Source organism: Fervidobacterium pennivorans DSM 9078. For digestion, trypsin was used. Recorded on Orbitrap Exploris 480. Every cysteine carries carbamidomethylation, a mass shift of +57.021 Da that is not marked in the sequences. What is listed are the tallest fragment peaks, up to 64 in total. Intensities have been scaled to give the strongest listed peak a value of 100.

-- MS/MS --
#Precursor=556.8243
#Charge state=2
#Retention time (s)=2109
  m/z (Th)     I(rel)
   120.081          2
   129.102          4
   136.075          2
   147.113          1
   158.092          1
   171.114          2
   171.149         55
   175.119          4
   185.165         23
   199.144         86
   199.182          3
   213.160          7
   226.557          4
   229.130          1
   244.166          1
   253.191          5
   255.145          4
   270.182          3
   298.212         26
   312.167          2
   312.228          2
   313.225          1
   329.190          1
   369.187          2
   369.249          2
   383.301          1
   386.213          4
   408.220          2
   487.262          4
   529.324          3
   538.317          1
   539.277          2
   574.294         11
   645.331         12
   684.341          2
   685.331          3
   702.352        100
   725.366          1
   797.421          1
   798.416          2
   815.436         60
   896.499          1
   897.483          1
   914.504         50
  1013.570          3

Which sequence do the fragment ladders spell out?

Since the precursor at m/z 556.8243 has charge 2+, its neutral mass is 1111.634 Da.

y-ion ladder, read starting at the C-terminus, from H2O plus a proton (19.018):
y1 175.119: +156.101 = R
y3 329.190: +154.071 = possibly G + P
y4 386.213: +57.023 = G
y5 487.262: +101.049 = T
y6 574.294: +87.032 = S
y7 645.331: +71.037 = A
y8 702.352: +57.021 = G
y9 815.436: +113.084 = L/I
y10 914.504: +99.068 = V
y11 1013.570: +99.066 = V
Mass difference, last y ion to MH+: 99.07 = V

For the b series, read from the N-terminus and start from a proton (1.007):
b2 199.144: +198.137 = perhaps V + V
b3 298.212: +99.068 = V

Partial sequence: VVVLGASTG(154.071 Da)R. L stands for leucine or isoleucine, which have the same mass.

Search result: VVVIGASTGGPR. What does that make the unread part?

The gap of 154.071 is GP, calculated 154.074.
The whole peptide comes to 1111.635 Da, against 1111.634 measured.

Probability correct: 99%
Fragment matches:
y1-NH3	158.092
int IG	171.114
a2	171.149
y1	175.119
int VI-CO	185.165
b2	199.144
int VI	213.160
y2-NH3	255.145
int VIG	270.182
b3	298.212
y3-NH3	312.167
int VVI	312.228
y3	329.190
y4-NH3	369.187
int VVIG	369.249
y4	386.213
y9^2	408.220
y5	487.262
y6	574.294
y7	645.331
y8-H2O	684.341
y8-NH3	685.331
y8	702.352
y9-H2O	797.421
y9-NH3	798.416
y9	815.436
y10-H2O	896.499
y10-NH3	897.483
y10	914.504
y11	1013.570